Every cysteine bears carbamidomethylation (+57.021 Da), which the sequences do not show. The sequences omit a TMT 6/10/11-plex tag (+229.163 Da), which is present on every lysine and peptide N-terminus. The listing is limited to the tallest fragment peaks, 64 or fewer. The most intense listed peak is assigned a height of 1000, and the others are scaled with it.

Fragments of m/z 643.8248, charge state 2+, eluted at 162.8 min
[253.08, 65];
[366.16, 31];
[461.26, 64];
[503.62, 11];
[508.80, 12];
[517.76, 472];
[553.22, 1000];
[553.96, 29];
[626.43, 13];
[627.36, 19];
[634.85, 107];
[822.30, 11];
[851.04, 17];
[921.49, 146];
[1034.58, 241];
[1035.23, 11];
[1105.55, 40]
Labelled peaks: y2 253.08; y3 366.16; b5 822.30; b6 921.49; b7 1034.58; b8 1105.55; prec-H2O++ 634.85
Ranking:
* EQGYDVIAY (confidence 99%)
Elemental formula: C56[13C]4H88N11[15N]O19; Mass error: -3.3 ppm; Share of listed intensity explained: 28%; Bond coverage: 4 of 8; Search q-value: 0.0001; Source protein: Argininosuccinate synthase (Ass1, P09034); Taxon: Rattus norvegicus; Termini: one end was not made by the enzyme

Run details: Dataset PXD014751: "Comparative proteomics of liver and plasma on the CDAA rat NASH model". The sample was prepared from Rattus norvegicus. Experimental condition: strain: Han Wistar (RjHan:WI); time: 12 weeks on diet; diet: CDAA and CSAA animals mixed in one TMT plex. The proteins underwent trypsin digestion. For these measurements the instrument was Orbitrap Fusion Lumos and fragmentation was done by CID. The fragment scans are low resolution (about ±0.5 m/z).